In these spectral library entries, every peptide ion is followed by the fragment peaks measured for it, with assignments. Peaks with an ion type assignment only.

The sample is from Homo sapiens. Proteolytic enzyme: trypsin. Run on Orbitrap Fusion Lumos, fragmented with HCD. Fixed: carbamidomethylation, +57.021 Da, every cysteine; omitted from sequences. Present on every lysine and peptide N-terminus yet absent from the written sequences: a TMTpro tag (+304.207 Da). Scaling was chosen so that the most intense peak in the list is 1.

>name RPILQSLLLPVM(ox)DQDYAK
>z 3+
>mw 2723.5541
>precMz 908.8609
peak_mz,abundance,ion
1338.879,0.502,b9
1322.692,0.237,y9-CH4SO
1310.884,0.476,a9
1225.797,0.313,b8
1197.800,0.183,a8
1112.711,0.169,b7
1043.533,0.173,y6
928.505,0.137,y5
800.447,0.296,y4
685.421,0.335,y3
669.943,0.615,b9++
613.401,1.000,b8++
556.859,0.569,b7++
522.357,0.383,y2
500.317,0.157,b6++
451.320,0.481,y1
Certainty: very high

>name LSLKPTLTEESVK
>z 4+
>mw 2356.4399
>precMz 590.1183
peak_mz,abundance,ion
904.538,0.025,b11++
895.530,0.092,b11-H2O++
861.022,0.054,b10++
796.500,0.074,b9++
766.464,0.075,y4
748.453,0.029,y4-H2O
731.979,0.087,b8++
722.973,0.065,b8-H2O++
681.455,0.139,b7++
637.421,0.182,y3
624.913,0.178,b6++
618.415,0.037,b3
615.908,0.096,b6-H2O++
550.389,0.156,y2
525.862,1.000,b4++
505.331,0.049,b2
451.320,0.591,y1
418.299,0.040,b1
305.214,0.054,intact tag
231.097,0.041,int. TE
203.102,0.031,int. TE-CO
199.107,0.028,int. PT
181.097,0.035,int. PT-H2O
171.113,0.042,int. PT-CO
Certainty: very high

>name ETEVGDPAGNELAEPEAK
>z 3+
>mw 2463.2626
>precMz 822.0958
peak_mz,abundance,ion
1403.660,0.053,b11
1274.618,0.037,b10
1160.574,0.098,b9
1103.553,0.162,b8
1061.616,0.039,y7
948.531,0.167,y6
935.463,1.000,b6
917.453,0.096,b6-H2O
877.494,0.106,y5
859.483,0.075,y5-H2O
820.437,0.084,b5
763.416,0.214,b4
748.452,0.925,y4
664.347,0.195,b3
651.399,0.119,y3
535.304,0.035,b2
522.357,0.255,y2
469.203,0.183,int. PAGNE
451.320,0.191,y1
434.257,0.062,b1
374.730,0.182,y4++
340.161,0.110,int. PAGN
305.214,0.030,intact tag
301.114,0.057,int. GNE
244.092,0.032,int. NE
227.102,0.062,int. EP
226.118,0.033,int. PAG
201.087,0.030,int. AE
199.107,0.066,int. EP-CO
Certainty: very high

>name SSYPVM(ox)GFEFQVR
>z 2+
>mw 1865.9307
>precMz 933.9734
peak_mz,abundance,ion
1411.700,0.052,y12-CH4SO
1324.668,0.046,y11-CH4SO
1254.634,0.021,b9-CH4SO
1225.603,0.045,y10
1161.604,0.227,y10-CH4SO
965.483,0.044,y8-CH4SO
924.968,0.020,parent-H2O++
921.501,0.019,b6-CH4SO
901.974,1.000,parent-CH4SO++
882.447,0.057,y7
865.420,0.019,y7-NH3
838.464,0.063,b5
810.469,0.077,a5
642.342,0.156,b3
624.332,0.026,b3-H2O
614.348,0.096,a3
549.314,0.064,y4
479.279,0.078,b2
392.247,0.065,b1
305.215,0.020,intact tag
175.119,0.048,y1
Certainty: very high

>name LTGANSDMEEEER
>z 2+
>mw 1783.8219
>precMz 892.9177
peak_mz,abundance,ion
1367.533,0.586,y12
1266.486,0.404,y11
1138.427,0.139,y9
963.504,0.446,b7
883.912,0.197,parent-H2O++
822.327,1.000,y6
647.403,0.137,b4
562.245,0.256,y4
519.345,0.195,b2
433.203,0.196,y3
418.298,0.602,b1
390.303,0.186,a1
305.213,0.179,intact tag
304.161,0.402,y2
175.118,0.373,y1
Certainty: very high